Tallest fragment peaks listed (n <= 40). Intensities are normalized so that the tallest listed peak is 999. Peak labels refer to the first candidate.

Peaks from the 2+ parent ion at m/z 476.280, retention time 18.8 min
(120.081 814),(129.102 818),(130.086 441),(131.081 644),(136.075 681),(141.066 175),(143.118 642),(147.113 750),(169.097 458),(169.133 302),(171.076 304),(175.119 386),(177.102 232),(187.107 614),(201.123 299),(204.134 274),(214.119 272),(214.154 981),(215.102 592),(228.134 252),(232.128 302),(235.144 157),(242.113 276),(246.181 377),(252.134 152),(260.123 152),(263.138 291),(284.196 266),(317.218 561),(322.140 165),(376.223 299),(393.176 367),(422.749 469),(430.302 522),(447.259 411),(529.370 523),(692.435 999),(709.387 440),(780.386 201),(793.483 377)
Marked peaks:
  147.113 y1 +K
  246.181 y2 +V
  317.218 y3 +A
  430.302 y4 +L
  529.370 y5 +V
  692.435 y6 +Y
  793.483 y7 +T
  260.123 b2 +[Carbamidomethyl]-TT
  129.102 y1-H2O
  130.086 y1-NH3
  242.113 b2-H2O
  131.081 a1
  232.128 a2
  284.196 internal-VLA
  376.223 internal-YVL
  447.259 internal-YVLA
  136.075 imm. Y
Rank 1: [Carbamidomethyl]-TTYVLAVK
Estimated probability: 0.85
Modifications: carbamidomethylation on the N-terminus | Share of listed intensity explained: 49% | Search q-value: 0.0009 | Order taken from the database: none

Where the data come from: Organism: Arabidopsis thaliana. Experimental condition: material: anthers; time: flower stage 12-15; extract: immunoprecipitate. The proteins were cleaved with trypsin. MS instrument: LTQ | fragmentation: HCD.